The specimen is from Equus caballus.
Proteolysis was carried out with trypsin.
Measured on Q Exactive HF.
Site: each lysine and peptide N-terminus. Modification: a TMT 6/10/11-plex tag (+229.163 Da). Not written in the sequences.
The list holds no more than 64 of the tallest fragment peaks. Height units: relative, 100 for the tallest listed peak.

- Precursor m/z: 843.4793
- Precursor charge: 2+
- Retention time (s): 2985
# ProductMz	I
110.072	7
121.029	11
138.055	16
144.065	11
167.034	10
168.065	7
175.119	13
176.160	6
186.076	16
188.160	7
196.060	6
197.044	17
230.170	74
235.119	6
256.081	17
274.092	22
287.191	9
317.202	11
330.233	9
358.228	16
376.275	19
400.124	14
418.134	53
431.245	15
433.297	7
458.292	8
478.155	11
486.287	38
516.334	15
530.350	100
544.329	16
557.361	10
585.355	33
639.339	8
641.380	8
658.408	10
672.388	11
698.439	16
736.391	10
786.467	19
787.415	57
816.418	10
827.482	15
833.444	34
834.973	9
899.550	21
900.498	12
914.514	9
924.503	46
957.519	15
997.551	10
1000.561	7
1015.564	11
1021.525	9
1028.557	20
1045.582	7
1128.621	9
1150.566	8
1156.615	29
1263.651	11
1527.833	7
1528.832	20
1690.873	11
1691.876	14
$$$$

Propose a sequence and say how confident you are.
SGGIQDLGAQPGK
Match confidence: very strong, 99%

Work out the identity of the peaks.
y3: 530.350
tag ion: 230.170
b6: 787.415
b10: 1156.615
y7: 899.550
b9: 1028.557
y1: 376.275
y6: 786.467
b4: 544.329
b3: 431.245
a4: 516.334
b8: 957.519
b7: 900.498
b1: 317.202
b5: 672.388
y8-NH3: 997.551
y4: 658.408
prec-NH3++: 834.973
a10: 1128.621
y4-NH3: 641.380
a9: 1000.561
y2: 433.297